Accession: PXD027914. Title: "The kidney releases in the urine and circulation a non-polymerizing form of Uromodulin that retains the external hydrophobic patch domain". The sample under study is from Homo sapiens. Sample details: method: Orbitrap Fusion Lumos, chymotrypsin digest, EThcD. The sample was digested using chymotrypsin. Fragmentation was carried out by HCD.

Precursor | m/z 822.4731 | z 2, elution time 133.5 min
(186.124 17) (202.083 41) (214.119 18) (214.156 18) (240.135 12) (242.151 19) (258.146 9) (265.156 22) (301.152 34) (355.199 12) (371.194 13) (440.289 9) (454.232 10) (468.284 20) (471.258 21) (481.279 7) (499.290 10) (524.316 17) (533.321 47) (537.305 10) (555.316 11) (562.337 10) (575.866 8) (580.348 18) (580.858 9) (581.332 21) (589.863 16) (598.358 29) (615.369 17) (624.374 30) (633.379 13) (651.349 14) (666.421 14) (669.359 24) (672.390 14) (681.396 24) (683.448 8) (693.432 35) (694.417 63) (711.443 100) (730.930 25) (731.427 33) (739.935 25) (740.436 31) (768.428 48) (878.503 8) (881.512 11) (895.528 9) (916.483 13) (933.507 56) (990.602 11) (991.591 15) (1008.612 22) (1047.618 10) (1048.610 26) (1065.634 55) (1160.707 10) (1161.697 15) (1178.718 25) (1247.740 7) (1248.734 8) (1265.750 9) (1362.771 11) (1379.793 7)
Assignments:
* 265.16 = y2
* 933.51 = y9
* 242.15 = b2
* 371.19 = b3
* 499.29 = b4
* 598.36 = b5
* 711.44 = b6
* 895.53 = b8
* 1008.61 = b9
* 1065.63 = b10
* 533.32 = b10²⁺
* 1178.72 = b11
* 589.86 = b11²⁺
* 1265.75 = b12
* 633.38 = b12²⁺
* 1379.79 = b13
* 739.94 = b14²⁺
* 916.48 = y9-NH3
* 481.28 = b4-H2O
* 580.35 = b5-H2O
* 581.33 = b5-NH3
* 693.43 = b6-H2O
* 694.42 = b6-NH3
* 878.50 = b8-NH3
* 990.60 = b9-H2O
* 991.59 = b9-NH3
* 1047.62 = b10-H2O
* 1048.61 = b10-NH3
* 524.32 = b10-H2O²⁺
* 1160.71 = b11-H2O
* 1161.70 = b11-NH3
* 580.86 = b11-H2O²⁺
* 1247.74 = b12-H2O
* 1248.73 = b12-NH3
* 624.37 = b12-H2O²⁺
* 1362.77 = b13-NH3
* 681.40 = b13-H2O²⁺
* 730.93 = b14-H2O²⁺
* 731.43 = b14-NH3²⁺
* 214.16 = a2
* 683.45 = a6
* 186.12 = internal NV-CO
* 202.08 = internal SN
* 214.12 = internal NV
* 240.14 = internal EK-H2O
* 258.15 = internal EK
* 301.15 = internal SNV
* 355.20 = internal PSLG
* 468.28 = internal PSLGI
* 555.32 = internal PSLGIS
* 740.44 = b14²⁺ 13C
Potential peptides:
#1 QLEKVLPSLGISNVF - 0.99
Monoisotopic mass: 1642.9294 Da
Precursor mass error: +1.4 ppm
Share of listed intensity explained: 84%
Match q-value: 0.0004
Protein: Plasma serine protease inhibitor (SERPINA5, P05154)
Protein positions: 313-327
Organism: Homo sapiens